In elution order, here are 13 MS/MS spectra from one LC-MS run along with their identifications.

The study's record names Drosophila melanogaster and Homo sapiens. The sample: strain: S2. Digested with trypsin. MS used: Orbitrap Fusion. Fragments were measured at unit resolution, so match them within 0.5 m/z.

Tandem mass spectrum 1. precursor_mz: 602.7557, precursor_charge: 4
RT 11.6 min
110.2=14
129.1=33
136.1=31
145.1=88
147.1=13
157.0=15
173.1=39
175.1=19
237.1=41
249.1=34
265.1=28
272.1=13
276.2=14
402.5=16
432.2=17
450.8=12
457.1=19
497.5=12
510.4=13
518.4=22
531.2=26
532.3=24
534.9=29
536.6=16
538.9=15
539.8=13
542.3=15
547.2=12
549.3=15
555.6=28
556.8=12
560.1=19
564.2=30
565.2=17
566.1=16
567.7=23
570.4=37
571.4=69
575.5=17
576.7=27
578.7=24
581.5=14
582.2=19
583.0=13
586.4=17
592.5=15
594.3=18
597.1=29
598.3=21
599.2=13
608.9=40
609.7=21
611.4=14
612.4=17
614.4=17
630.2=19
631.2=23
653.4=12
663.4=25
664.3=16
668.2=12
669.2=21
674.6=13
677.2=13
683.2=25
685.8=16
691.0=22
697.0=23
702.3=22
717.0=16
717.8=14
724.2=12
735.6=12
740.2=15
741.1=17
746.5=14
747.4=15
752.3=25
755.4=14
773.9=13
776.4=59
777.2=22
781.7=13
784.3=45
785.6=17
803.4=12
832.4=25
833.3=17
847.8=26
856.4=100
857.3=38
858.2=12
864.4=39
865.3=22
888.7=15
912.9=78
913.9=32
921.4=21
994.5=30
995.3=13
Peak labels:
y1 +R: 175.1
y2 +P: 272.1
y10^2: 683.2
y12^2 +GE: 776.4
y13^2 +C(+57.02): 856.4
y13^3: 571.4
y14^2 +I: 912.9
y14^3: 608.9
y15^2 +Y: 994.5
b2 +TA: 173.1
a2: 145.1
immonium H: 110.2
immonium Y: 136.1
Candidates, best first:
* TAM(+15.99)TYIC(+57.02)GEC(+57.02)HHENEMRPR (prob. 0.95)
From protein: DNA-directed RNA polymerases I, II, and III subunit RPABC4 (Polr2K, Q6IGE3) | Residues: 12-30 | Organism: Drosophila melanogaster

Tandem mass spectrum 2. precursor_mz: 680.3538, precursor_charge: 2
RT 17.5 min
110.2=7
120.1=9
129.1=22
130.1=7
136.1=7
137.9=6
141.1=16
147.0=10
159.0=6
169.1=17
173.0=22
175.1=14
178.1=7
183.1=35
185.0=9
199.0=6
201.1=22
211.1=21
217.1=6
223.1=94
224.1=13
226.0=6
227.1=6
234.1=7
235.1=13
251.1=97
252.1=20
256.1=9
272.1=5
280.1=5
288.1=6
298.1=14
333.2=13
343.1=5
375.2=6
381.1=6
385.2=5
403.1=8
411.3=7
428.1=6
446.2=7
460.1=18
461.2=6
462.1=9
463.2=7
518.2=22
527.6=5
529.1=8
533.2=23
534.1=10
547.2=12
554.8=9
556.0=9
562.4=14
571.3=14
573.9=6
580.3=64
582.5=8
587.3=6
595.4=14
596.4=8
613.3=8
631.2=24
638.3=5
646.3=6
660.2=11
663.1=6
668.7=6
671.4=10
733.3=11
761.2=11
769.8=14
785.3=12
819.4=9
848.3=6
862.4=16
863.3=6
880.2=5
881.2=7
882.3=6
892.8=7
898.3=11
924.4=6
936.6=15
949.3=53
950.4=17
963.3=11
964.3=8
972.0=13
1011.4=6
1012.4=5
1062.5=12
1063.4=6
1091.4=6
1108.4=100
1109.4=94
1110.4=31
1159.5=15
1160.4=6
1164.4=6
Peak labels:
y1 +K: 147.0
y4 +PSE: 460.1
y5 +S: 547.2
y6 +L: 660.2
y7 +T: 761.2
y7^2: 381.1
y8 +T: 862.4
y9 +S: 949.3
y10 +L: 1062.5
y11 +P: 1159.5
y11^2: 580.3
b2 +AE: 201.1
b3 +P: 298.1
y1-H2O: 129.1
b3-H2O: 280.1
a2: 173.0
precursor-H2O^2: 671.4
y4 iso1: 461.2
y8 iso1: 863.3
y9 iso1: 950.4
y10 iso1: 1063.4
y11 iso1: 1160.4
Candidates, best first:
* AEPLSTTLSPSEK (prob. 0.99)
From protein: RE13646p (PNKP, Q8MZ20) | Residues: 128-140 | Organism: Drosophila melanogaster

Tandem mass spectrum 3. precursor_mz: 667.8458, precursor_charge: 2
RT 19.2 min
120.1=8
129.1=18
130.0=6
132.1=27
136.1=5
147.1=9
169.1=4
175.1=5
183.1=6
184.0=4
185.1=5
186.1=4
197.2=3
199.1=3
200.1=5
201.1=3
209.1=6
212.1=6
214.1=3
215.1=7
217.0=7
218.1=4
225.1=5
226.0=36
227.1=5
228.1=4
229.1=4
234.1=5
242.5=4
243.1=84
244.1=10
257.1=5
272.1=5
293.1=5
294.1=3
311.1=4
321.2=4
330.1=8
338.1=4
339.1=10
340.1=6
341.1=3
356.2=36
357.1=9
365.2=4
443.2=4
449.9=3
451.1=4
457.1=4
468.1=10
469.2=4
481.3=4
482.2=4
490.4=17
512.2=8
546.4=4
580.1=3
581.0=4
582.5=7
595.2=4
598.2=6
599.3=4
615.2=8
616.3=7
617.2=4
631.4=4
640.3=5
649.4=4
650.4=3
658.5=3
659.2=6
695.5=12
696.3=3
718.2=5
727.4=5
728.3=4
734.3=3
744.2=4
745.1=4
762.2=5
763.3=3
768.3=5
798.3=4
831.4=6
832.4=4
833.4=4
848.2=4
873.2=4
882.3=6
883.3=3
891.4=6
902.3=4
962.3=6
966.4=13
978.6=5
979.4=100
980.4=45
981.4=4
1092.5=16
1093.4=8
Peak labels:
y1 +K: 147.1
y3 +FA: 365.2
y4 +F: 512.2
y5 +Q: 640.3
y8 +PNQ: 979.4
y8^2: 490.4
y9 +I: 1092.5
b2 +NQ: 243.1
b3 +I: 356.2
b6 +PNQ: 695.5
y1-H2O: 129.1
y2-H2O: 200.1
b2-H2O: 225.1
b2-NH3: 226.0
b3-H2O: 338.1
b3-NH3: 339.1
a2: 215.1
immonium F: 120.1
b3 iso1: 357.1
b6 iso1: 696.3
y8 iso1: 980.4
y9 iso1: 1093.4
Candidates, best first:
* NQIPNQQFFAK (prob. 0.99)
From protein: Protein MBD-R2 (MBD-R2, Q9VGA4) | Residues: 700-710 | Organism: Drosophila melanogaster

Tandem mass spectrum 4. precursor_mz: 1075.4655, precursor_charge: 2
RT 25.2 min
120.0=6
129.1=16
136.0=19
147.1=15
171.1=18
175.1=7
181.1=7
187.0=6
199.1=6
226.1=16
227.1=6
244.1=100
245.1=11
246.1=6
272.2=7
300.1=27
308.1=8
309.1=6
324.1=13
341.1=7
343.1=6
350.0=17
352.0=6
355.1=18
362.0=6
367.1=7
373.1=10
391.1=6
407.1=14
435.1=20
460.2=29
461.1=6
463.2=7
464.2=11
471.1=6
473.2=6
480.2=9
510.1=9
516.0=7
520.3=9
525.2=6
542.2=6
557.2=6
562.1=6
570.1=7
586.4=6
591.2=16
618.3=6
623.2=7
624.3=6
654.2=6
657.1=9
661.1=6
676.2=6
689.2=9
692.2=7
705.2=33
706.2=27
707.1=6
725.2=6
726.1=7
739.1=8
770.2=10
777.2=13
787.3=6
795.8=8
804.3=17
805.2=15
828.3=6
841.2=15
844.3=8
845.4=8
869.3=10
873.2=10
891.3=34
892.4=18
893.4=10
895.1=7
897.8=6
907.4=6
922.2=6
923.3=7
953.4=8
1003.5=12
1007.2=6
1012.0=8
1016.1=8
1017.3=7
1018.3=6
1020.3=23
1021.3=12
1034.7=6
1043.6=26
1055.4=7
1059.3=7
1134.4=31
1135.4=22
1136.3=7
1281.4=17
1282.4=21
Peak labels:
y1 +K: 147.1
y2 +P: 244.1
y3 +E: 373.1
y4 +S: 460.2
y5 +M: 591.2
y6 +N: 705.2
y7 +V: 804.3
y8 +S: 891.3
y9 +E: 1020.3
y10 +N: 1134.4
y11 +F: 1281.4
b2 +IG: 171.1
b3 +E: 300.1
b4 +Y: 463.2
b5 +C(+57.02): 623.2
b6 +M(+15.99): 770.2
b7 +V: 869.3
y1-H2O: 129.1
y2-H2O: 226.1
y3-H2O: 355.1
y7-NH3: 787.3
a3: 272.2
a4: 435.1
a7: 841.2
immonium F: 120.0
immonium Y: 136.0
y4 iso1: 461.1
y8 iso1: 892.4
y9 iso1: 1021.3
y10 iso1: 1135.4
Candidates, best first:
* IGEYC(+57.02)M(+15.99)VFNESVNMSEPK (prob. 0.99)
From protein: SOSS complex subunit B homolog (CG5181, Q9VM17) | Residues: 97-114 | Organism: Drosophila melanogaster

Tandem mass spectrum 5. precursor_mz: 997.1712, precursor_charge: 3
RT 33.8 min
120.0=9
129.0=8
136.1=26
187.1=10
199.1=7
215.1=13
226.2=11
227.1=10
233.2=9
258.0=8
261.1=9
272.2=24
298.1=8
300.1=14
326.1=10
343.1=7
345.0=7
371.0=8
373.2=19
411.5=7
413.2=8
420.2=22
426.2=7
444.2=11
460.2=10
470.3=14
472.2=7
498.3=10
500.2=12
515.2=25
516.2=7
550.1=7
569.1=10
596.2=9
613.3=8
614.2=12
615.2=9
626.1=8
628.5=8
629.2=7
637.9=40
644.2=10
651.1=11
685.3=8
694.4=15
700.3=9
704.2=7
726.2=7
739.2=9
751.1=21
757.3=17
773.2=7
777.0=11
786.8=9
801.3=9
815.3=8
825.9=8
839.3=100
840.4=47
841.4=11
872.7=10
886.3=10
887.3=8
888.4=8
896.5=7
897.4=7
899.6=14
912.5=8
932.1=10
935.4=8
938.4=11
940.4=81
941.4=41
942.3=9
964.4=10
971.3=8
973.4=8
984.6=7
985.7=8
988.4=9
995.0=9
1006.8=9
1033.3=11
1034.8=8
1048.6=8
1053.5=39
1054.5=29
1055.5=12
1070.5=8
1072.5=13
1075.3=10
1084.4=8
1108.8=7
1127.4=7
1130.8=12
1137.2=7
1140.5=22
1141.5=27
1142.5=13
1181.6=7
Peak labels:
y2 +PR: 272.2
y3 +T: 373.2
y3^2: 187.1
y4 +A: 444.2
y5 +A: 515.2
y5^2: 258.0
y6 +V: 614.2
y8 +PQ: 839.3
y8^2: 420.2
y9 +T: 940.4
y10 +I: 1053.5
y11 +S: 1140.5
b4: 371.0
b5 +E: 500.2
b7 +SG: 644.2
b8 +I: 757.3
b9 +E: 886.3
b13^2: 637.9
b14^2 +L: 694.4
b16^2 +LA: 786.8
y4-H2O: 426.2
b6-H2O: 569.1
b14-H2O^2: 685.3
a2: 215.1
a4: 343.1
immonium Y: 136.1
y5 iso1: 516.2
y8 iso1: 840.4
y9 iso1: 941.4
y10 iso1: 1054.5
Candidates, best first:
* EIAGESGIETTDALLADYSITPQVAATPR (prob. 0.99)
From protein: Cell division cycle 5, isoform A (Cdc5, Q9W0R0) | Residues: 318-346 | Organism: Drosophila melanogaster

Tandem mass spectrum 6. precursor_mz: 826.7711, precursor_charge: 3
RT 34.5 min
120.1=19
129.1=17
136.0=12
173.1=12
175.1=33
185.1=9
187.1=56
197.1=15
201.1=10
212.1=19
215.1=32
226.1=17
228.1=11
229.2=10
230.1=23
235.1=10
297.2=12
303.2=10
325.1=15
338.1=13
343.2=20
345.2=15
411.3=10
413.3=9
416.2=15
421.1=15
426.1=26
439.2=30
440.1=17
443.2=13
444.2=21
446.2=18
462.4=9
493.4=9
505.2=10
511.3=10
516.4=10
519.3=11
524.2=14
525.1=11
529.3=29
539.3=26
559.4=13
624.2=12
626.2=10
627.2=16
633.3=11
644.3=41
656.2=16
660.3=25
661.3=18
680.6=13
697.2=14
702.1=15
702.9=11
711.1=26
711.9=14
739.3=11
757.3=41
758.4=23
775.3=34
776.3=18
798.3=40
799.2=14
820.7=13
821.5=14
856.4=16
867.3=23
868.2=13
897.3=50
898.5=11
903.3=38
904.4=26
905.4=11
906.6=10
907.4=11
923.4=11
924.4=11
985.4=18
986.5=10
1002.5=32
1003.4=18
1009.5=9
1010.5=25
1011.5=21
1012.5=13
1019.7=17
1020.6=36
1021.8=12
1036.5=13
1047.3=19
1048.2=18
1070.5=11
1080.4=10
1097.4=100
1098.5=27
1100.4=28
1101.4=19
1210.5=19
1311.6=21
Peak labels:
y1 +R: 175.1
y2 +Q: 303.2
y3 +L: 416.2
y4 +I: 529.3
y5 +D: 644.3
y6 +L: 757.3
y7 +V: 856.4
y8 +E: 985.4
y8^2: 493.4
y9 +D: 1100.4
b5: 656.2
b7 +PN: 867.3
b11^2: 633.3
y5-NH3: 627.2
precursor-H2O^3: 820.7
immonium Y: 136.0
y6 iso1: 758.4
b7 iso1: 868.2
y8 iso1: 986.5
Candidates, best first:
* IYNHQPNPTLSIDEVLDILQR (prob. 0.99)
From protein: Not1, isoform H (Not1, A0A0B4LEZ3) | Residues: 929-949 | Organism: Drosophila melanogaster

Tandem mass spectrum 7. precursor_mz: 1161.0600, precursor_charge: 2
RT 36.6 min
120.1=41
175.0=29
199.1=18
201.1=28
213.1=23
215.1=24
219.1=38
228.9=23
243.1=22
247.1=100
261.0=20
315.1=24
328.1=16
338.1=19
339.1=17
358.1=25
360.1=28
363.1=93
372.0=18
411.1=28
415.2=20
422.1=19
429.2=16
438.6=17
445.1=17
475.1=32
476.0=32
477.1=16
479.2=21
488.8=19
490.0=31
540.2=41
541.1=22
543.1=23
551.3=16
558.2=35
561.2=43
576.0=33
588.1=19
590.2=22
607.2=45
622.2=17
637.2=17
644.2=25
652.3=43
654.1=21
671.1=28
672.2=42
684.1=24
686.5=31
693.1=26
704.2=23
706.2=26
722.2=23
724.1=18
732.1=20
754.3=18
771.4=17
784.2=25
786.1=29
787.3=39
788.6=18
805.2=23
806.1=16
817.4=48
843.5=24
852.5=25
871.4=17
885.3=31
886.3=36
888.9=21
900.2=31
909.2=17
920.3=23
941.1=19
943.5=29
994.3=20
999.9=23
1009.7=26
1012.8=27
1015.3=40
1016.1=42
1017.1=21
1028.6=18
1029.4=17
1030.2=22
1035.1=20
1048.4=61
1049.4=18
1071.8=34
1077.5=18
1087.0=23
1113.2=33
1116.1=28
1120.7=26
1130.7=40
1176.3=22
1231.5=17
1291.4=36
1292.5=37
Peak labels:
y1 +R: 175.0
y3 +ST: 363.1
y5 +ML: 607.2
y6 +D: 722.2
y7 +Y: 885.3
y8 +Y: 1048.4
y10 +DQ: 1291.4
b2 +FV: 247.1
b3 +L: 360.1
b5 +SN: 561.2
y5-NH3: 590.2
b4-H2O: 429.2
b5-H2O: 543.1
b6-NH3: 672.2
b7-NH3: 787.3
a2: 219.1
y8 iso1: 1049.4
y10 iso1: 1292.5
Candidates, best first:
* FVLSNQDLIDQYYDMLSTR (prob. 0.99)

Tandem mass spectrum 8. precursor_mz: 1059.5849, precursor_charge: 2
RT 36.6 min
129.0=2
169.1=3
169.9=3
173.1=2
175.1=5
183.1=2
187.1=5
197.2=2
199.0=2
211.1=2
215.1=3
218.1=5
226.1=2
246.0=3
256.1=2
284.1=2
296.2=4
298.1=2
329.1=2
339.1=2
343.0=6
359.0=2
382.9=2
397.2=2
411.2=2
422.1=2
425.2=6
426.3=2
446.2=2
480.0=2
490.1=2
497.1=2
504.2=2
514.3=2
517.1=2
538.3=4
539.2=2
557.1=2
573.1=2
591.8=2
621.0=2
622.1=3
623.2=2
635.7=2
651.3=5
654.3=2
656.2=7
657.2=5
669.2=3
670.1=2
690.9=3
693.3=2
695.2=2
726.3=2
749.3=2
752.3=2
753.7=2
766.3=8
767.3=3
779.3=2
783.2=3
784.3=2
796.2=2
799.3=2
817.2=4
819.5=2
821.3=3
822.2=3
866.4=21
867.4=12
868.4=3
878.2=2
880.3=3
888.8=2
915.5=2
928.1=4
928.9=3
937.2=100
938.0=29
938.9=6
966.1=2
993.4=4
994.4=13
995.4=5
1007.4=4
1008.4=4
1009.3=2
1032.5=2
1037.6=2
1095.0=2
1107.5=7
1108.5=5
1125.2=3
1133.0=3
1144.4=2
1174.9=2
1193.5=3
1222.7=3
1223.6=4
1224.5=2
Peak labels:
y4: 446.2
y6 +PI: 656.2
y8 +PL: 866.4
y9 +Q: 994.4
y10 +L: 1107.5
y11 +D: 1222.7
y17^2: 937.2
b2 +NM: 246.0
b3 +P: 343.0
b7: 783.2
y7-NH3: 752.3
b4-H2O: 422.1
b7-NH3: 766.3
b7-NH3 iso1: 767.3
b7 iso1: 784.3
y8 iso1: 867.4
y9 iso1: 995.4
y10 iso1: 1108.5
Candidates, best first:
* NMPPTELLDLQPLPISALR (prob. 0.99)
From protein: U5 small nuclear ribonucleoprotein 200 kDa helicase (Brr2, Q9VUV9) | Residues: 1295-1313 | Organism: Drosophila melanogaster

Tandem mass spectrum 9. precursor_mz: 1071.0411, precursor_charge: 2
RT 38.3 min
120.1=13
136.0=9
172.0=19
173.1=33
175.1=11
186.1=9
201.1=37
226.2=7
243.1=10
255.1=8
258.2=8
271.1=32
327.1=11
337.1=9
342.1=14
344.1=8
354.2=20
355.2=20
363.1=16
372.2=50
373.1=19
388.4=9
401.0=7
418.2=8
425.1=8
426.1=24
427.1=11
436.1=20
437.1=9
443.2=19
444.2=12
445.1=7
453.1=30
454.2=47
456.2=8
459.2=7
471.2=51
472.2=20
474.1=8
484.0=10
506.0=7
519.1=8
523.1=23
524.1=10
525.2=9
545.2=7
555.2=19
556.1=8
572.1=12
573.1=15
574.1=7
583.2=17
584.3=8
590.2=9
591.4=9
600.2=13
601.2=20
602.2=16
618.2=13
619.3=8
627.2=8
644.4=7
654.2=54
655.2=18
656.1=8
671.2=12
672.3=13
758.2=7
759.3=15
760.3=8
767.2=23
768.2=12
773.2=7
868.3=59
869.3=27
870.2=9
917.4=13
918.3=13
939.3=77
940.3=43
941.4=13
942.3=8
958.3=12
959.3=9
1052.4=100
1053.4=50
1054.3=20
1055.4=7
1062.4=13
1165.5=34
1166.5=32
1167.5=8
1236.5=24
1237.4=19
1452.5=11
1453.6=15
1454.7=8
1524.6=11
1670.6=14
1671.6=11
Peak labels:
y1 +R: 175.1
y3 +ST: 363.1
y4 +C(+57.02): 523.1
y5 +M: 654.2
y6 +I: 767.2
y7 +T: 868.3
y8 +A: 939.3
y9 +L: 1052.4
y10 +I: 1165.5
y10^2: 583.2
y11 +A: 1236.5
y13 +TD: 1452.5
y15 +FA: 1670.6
b2 +TV: 201.1
b4 +GN: 372.2
b5 +V: 471.2
b6 +F: 618.2
y4-NH3: 506.0
b5-H2O: 453.1
b5-NH3: 454.2
b6-H2O: 600.2
b6-NH3: 601.2
b7-H2O: 671.2
b7-NH3: 672.3
b8-NH3: 773.2
b10-H2O: 958.3
a2: 173.1
a4: 344.1
a5: 443.2
a6: 590.2
immonium F: 120.1
b5 iso1: 472.2
y4 iso1: 524.1
y5 iso1: 655.2
y6 iso1: 768.2
y7 iso1: 869.3
y8 iso1: 940.3
y9 iso1: 1053.4
y10 iso1: 1166.5
y11 iso1: 1237.4
y15 iso1: 1671.6
Candidates, best first:
* TVGNVFATDAILATIMC(+57.02)STR (prob. 0.99)
From protein: Eukaryotic translation initiation factor 3 subunit D-1 (eIF3d1, Q9VCK0) | Residues: 247-266 | Organism: Drosophila melanogaster

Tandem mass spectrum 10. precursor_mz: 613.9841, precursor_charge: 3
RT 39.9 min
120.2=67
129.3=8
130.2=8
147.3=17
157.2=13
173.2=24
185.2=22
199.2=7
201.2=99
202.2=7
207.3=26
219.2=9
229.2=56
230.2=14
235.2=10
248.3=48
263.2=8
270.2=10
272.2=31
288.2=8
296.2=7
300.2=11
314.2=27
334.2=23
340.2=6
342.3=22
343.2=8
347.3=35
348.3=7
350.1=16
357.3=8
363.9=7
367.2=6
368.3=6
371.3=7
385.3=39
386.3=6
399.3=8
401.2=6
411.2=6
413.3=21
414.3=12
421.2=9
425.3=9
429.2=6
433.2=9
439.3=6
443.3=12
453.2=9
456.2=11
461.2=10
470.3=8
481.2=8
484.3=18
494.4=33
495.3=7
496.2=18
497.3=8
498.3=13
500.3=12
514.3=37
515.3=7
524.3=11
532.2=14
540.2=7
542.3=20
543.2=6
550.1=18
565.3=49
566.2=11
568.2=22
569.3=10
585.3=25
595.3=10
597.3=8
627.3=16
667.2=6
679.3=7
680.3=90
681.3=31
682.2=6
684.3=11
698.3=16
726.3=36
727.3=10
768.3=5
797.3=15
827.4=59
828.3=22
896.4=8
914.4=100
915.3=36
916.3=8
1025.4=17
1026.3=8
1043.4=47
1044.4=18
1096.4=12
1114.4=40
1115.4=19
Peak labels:
y1 +K: 147.3
y2 +T: 248.3
y3 +V: 347.3
y4 +F: 494.4
y5 +A: 565.3
y6 +D: 680.3
y7 +F: 827.4
y8 +S: 914.4
y9 +E: 1043.4
y10 +A: 1114.4
b2 +VE: 229.2
b3 +L: 342.3
b4 +A: 413.3
b5 +E: 542.3
b7 +AI: 726.3
b8^2 +A: 399.3
b5-H2O: 524.3
b6-H2O: 595.3
b10-H2O^2: 498.3
a2: 201.2
a3: 314.2
immonium F: 120.2
y4 iso1: 495.3
b5 iso1: 543.2
y5 iso1: 566.2
y6 iso1: 681.3
b7 iso1: 727.3
y7 iso1: 828.3
y8 iso1: 915.3
y9 iso1: 1044.4
y10 iso1: 1115.4
Candidates, best first:
* VELAEAIAESFDAFVTK (prob. 0.99)
From protein: Integrator complex subunit 3 (IntS3, Q7PLS8) | Residues: 580-596 | Organism: Drosophila melanogaster

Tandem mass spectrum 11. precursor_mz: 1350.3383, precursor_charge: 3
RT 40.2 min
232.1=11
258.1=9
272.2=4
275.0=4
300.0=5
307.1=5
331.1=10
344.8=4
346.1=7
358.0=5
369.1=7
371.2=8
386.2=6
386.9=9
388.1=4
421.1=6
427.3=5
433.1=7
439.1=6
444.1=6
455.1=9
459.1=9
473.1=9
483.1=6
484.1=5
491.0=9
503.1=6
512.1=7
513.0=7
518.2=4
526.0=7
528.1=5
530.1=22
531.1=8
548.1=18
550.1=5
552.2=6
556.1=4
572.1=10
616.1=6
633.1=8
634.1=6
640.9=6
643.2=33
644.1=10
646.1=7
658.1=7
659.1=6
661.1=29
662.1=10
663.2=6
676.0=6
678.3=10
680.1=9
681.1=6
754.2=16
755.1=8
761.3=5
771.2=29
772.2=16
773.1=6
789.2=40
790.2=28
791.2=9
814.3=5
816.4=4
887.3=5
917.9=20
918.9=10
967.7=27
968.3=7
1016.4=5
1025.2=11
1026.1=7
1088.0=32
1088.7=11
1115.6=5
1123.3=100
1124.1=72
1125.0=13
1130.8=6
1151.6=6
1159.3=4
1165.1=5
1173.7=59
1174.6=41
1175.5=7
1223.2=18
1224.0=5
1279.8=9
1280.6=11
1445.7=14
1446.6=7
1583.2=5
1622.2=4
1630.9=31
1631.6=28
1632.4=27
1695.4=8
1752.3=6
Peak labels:
y2 +GR: 232.1
y3 +N: 346.1
y4 +L: 459.1
y5 +L: 572.1
y16^2: 917.9
y17^2 +V: 967.7
y18^2 +D: 1025.2
y20^2 +PV: 1123.3
y21^2 +T: 1173.7
y22^2 +V: 1223.2
y23^2 +L: 1279.8
y26^2 +GQF: 1445.7
y29^2 +PC(+57.02)L: 1630.9
y29^3: 1088.0
b3 +GC(+57.02)G: 275.0
b5 +SA: 433.1
b6 +D: 548.1
b7 +L: 661.1
b7^2: 331.1
b8 +Q: 789.2
b11 +PC(+57.02)L: 1159.3
b24^2: 1280.6
y7-NH3: 816.4
b6-H2O: 530.1
b7-H2O: 643.2
b8-H2O: 771.2
b6-H2O iso1: 531.1
b7-H2O iso1: 644.1
b7 iso1: 662.1
Candidates, best first:
* GC(+57.02)GSADLQPC(+57.02)LGQFLVTPVDVTSRPSSC(+57.02)LINFLLNGR (prob. 0.99)
From protein: Protein asunder (Asun, Q9VEX5) | Residues: 333-369 | Organism: Drosophila melanogaster

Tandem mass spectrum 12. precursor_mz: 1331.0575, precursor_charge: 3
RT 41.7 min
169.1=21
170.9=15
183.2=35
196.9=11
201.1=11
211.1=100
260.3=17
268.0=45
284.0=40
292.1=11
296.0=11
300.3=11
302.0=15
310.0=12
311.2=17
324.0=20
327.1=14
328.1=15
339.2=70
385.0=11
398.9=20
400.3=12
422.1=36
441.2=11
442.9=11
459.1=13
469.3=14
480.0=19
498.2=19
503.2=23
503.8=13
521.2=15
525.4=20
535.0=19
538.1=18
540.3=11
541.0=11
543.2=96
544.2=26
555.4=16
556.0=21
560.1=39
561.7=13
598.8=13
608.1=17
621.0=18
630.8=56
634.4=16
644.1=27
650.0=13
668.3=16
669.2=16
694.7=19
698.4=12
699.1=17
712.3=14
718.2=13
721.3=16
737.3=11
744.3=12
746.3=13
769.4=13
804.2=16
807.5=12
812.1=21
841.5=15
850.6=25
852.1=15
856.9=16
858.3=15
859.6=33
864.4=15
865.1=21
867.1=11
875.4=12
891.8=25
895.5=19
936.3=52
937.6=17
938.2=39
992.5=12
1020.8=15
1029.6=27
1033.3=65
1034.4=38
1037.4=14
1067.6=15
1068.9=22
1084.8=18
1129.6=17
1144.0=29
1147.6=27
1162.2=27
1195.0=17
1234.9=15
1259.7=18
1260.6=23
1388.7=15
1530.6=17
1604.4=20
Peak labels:
y2 +LK: 260.3
y5 +PAD: 543.2
y6 +T: 644.1
y8^2 +VV: 422.1
y14: 1530.6
b2 +IP: 211.1
b6^2: 268.0
b7 +V: 634.4
b8 +S: 721.3
b10 +SQ: 936.3
b13 +PLI: 1259.7
b21^2: 1068.9
a2: 183.2
b11 or y20^2: 1033.3
y5 iso1: 544.2
Candidates, best first:
* IPPVGAVSSQPLIQTDPLIPIGAPVMANADWVVTPADLK (prob. 0.85)
From protein: Epidermal growth factor receptor pathway substrate clone 15, isoform A (Eps-15, Q9W111) | Residues: 278-316 | Organism: Drosophila melanogaster

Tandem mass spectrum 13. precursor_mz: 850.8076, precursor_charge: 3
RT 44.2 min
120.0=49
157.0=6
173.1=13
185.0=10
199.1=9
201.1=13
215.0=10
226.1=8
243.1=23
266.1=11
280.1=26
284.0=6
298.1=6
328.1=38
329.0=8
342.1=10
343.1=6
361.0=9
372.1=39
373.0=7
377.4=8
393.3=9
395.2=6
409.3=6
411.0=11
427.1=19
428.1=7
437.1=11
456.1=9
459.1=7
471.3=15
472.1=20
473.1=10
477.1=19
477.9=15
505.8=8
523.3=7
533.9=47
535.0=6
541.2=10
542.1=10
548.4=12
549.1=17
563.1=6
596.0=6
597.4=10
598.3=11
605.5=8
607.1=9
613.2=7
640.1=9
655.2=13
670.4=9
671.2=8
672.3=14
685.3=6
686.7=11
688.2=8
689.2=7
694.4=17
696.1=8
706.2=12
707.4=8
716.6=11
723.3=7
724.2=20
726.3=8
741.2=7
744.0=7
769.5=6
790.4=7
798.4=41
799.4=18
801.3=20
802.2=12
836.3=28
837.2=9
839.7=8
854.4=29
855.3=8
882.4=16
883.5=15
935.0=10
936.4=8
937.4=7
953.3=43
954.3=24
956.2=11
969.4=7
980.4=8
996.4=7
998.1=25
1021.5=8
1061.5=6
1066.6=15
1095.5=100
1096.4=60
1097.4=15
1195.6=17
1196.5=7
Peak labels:
y3 +PQK: 372.1
y4 +V: 471.3
y7 +PTE: 798.4
y8^2 +L: 456.1
y10 +PS: 1095.5
y10^2: 548.4
y17^2: 956.2
b5: 541.2
b7 +VT: 741.2
b8 +L: 854.4
b9 +V: 953.3
b10 +L: 1066.6
b10^2: 533.9
b11 +E: 1195.6
b11^2: 598.3
b12^2 +F: 672.3
y9-H2O: 980.4
y14-H2O^2: 790.4
b7-H2O: 723.3
b7-NH3: 724.2
b9-NH3: 936.4
immonium F: 120.0
y3 iso1: 373.0
b8 iso1: 855.3
b9 iso1: 954.3
y10 iso1: 1096.4
b11 iso1: 1196.5
Candidates, best first:
* NPETVVTLVLEFLPSLPTEVPQK (prob. 0.99)
From protein: Symplekin (Sym, Q8MSU4) | Residues: 399-421 | Organism: Drosophila melanogaster